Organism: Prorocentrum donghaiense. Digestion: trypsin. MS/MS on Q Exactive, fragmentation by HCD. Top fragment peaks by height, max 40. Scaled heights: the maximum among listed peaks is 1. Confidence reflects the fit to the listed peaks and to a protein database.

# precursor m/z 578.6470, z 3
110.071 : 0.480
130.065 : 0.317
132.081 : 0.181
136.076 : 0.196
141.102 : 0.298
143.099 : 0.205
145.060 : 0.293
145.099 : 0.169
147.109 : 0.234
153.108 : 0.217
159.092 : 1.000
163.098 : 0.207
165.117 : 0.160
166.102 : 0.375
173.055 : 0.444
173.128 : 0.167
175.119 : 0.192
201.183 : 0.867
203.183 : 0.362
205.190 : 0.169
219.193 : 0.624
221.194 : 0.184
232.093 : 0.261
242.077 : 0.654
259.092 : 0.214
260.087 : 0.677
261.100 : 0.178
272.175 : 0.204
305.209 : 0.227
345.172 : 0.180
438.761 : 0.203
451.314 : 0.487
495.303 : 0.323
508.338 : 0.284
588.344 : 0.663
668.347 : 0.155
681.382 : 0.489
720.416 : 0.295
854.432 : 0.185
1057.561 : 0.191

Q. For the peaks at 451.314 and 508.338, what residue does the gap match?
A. A difference of 57.024 is observed; it matches glycine (G), residue mass 57.021.

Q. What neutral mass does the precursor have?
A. 1732.919 Da, i.e. (m/z − 1.00728) × 3.

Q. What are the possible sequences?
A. {"DGSLWWLRPDGK[+304.2054]": 0.99}

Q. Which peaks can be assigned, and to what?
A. a2 = 145.060, Imm-W = 159.092, b2 = 173.055, a3 = 232.093, b3-H2O = 242.077, b3 = 260.087, intact tag = 305.209, y5²⁺ = 438.761, y1 = 451.314, y6²⁺ = 495.303, y2 = 508.338, y7²⁺ = 588.344, y8²⁺ = 681.382, y4 = 720.416

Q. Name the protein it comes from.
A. methionine adenosyltransferase (PCOR1329_LOCUS9940, A0ABN9Q9A3, Prorocentrum cordatum), residues 222 to 233; the same sequence is also encoded elsewhere (other genes: 11).

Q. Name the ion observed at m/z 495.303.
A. Assignment for m/z 495.303: y6²⁺, i.e. the last 6 residues (LRPDGK), charge 2+.